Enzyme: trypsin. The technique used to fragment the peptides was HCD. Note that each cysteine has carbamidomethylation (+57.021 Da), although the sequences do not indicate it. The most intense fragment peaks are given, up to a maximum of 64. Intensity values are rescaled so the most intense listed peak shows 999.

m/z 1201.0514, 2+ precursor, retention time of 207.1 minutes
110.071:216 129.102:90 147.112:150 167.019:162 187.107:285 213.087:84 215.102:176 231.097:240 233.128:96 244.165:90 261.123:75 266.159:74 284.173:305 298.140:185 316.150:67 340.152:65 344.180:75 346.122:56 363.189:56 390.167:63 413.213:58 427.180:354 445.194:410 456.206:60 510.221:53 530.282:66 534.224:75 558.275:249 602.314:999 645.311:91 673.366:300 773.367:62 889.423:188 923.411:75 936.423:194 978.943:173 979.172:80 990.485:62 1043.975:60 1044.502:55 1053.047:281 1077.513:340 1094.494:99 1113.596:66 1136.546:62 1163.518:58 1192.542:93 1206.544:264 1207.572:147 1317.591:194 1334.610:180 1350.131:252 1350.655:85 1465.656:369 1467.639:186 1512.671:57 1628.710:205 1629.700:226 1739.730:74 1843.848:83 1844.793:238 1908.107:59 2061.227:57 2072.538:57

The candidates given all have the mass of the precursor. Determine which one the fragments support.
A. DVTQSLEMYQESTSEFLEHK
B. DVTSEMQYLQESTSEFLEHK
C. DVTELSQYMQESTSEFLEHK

The peptide is DVTELSQYMQESTSEFLEHK (C).

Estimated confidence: firm, 99%
Ions assigned: 147.112 y1, 284.173 y2, 413.213 y3, 673.366 y5, 990.485 y8, 1077.513 y9, 1206.544 y10, 1334.610 y11, 1465.656 y12, 1628.710 y13, 1843.848 y15, 978.943 y16^2+, 215.102 b2, 316.150 b3, 445.194 b4, 558.275 b5, 645.311 b6, 773.367 b7, 936.423 b8, 1512.671 b13, 129.102 y1-H2O, 266.159 y2-H2O, 1317.591 y11-NH3, 1739.730 y14-NH3, 298.140 b3-H2O, 427.180 b4-H2O, 187.107 a2, 530.282 a5, 1192.542 parent-NH3^2+, 213.087 int. TE-H2O, 231.097 int. TE, 344.180 int. TEL, 110.071 imm(H), 1629.700 y13 iso1